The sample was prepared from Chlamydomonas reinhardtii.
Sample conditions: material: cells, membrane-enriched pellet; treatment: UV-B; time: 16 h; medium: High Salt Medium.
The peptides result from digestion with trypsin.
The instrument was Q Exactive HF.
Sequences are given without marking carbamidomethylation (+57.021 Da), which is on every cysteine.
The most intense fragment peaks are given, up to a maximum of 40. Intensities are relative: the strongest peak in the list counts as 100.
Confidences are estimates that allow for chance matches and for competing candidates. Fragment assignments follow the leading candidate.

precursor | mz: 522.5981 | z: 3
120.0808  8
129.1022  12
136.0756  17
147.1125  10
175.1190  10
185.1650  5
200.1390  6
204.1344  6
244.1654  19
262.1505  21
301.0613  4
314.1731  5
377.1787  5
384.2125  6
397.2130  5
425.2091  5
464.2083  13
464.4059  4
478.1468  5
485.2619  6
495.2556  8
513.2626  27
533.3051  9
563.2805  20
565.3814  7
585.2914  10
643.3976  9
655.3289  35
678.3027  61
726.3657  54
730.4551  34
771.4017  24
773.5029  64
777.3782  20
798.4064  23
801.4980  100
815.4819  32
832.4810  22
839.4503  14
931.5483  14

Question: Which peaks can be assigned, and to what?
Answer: y(6) = 678.3027; b(5) = 513.2626; b(7)-H2O = 771.4017; y(2) = 262.1505; y(5) = 563.2805; y(7) = 777.3782; Imm-Y = 136.0756; y(4) = 464.2083; y(1) = 175.1190; b(5)-H2O = 495.2556; b(4)-NH3 = 425.2091; internal EAI = 314.1731; y(3) = 377.1787

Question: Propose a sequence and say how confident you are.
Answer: LAQEAIYVDVSDSR
Probability correct: 0.99
Not ruled out: none found

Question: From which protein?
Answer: Uncharacterized protein (CHLRE_09g411200v5, A8J4Q7), residues 181 to 194.

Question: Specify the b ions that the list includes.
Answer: b5.

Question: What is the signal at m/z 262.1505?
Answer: The ion y(2) gives the peak at m/z 262.1505; it corresponds to the last 2 residues (SR), charge 1+.

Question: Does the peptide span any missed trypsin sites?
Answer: Missed cleavages: none.